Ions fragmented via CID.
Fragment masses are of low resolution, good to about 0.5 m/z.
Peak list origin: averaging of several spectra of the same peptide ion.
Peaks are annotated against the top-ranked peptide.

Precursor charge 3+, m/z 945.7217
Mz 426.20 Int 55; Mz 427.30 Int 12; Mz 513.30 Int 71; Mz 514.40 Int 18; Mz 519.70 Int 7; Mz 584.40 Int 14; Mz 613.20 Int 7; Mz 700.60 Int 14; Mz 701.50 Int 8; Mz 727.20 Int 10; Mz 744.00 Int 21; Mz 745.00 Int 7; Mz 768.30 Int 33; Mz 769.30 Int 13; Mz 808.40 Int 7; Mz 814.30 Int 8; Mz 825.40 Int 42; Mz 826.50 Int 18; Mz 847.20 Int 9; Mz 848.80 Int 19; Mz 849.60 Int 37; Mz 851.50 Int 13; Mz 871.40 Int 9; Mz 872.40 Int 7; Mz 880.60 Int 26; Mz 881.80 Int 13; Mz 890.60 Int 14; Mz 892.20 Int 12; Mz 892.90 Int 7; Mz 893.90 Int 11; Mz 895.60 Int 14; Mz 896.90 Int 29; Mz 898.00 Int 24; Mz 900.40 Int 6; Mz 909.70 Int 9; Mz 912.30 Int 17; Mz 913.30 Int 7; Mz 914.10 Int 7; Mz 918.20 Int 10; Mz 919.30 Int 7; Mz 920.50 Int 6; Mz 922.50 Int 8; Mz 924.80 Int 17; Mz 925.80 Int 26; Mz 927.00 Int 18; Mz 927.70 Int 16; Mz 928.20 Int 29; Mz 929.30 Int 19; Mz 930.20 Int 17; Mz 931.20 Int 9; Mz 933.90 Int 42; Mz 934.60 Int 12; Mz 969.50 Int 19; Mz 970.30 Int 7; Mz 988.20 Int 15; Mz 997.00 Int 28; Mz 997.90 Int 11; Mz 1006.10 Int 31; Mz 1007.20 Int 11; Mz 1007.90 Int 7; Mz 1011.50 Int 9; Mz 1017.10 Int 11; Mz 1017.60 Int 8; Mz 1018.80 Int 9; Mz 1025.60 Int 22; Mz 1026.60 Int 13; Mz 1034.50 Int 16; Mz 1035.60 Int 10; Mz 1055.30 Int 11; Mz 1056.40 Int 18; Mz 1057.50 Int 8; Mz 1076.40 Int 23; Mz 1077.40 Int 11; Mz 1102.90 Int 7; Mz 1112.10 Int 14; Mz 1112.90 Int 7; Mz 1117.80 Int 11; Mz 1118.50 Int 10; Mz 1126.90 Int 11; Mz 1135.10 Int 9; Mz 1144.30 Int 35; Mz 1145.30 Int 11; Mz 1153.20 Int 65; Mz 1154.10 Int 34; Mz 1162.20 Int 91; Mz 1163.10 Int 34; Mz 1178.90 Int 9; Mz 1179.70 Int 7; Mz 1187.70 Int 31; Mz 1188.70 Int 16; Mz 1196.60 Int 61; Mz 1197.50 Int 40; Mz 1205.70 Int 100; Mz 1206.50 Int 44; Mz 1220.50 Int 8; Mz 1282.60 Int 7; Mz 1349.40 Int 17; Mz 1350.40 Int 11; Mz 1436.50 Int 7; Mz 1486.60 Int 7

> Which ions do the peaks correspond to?
y4 426.20
y4 isotope 427.30
y5 513.30
y5 isotope 514.40
y6 584.40
b5 613.20
y17++ 700.60
b6 727.20
y18++ 744.00
y8 768.30
y8 isotope 769.30
b7 814.30
y9 825.40
y9 isotope 826.50
y21++ 880.60
b18++ 890.60
b8-NH3 or y10 912.30
b19-H2O++ 924.80
b19++ 933.90
y11 969.50
b21-H2O++ 997.00
b21++ 1006.10
y23++ 1011.50
b22++ 1034.50
y12 1056.40
y12 isotope 1057.50
b9 1076.40
b9 isotope 1077.40
y25-H2O++ 1102.90
y25++ 1112.10
b24++ 1126.90
b25++ 1162.20
b26-H2O++ 1196.60
b26++ 1205.70
b11 1220.50
b28++ 1282.60
b12 or y29++ 1349.40
b13 1436.50
y18 1486.60

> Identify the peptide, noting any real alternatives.
1. HC[Carbamidomethyl]DSINSDFGSESGGGGDSGSGPSASPGPR (0.99)

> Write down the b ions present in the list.
b5, b6, b7, b9, b11, b13, b18, b19, b21, b22, b24, b25, b26 and b28.

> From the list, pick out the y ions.
y4, y5, y6, y8, y9, y11, y12, y17, y18, y21, y23 and y25.

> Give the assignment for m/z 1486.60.
m/z 1486.60 is identified as y18, representing the last 18 residues (SGGGGDSGSGPSASPGPR), charge 1+.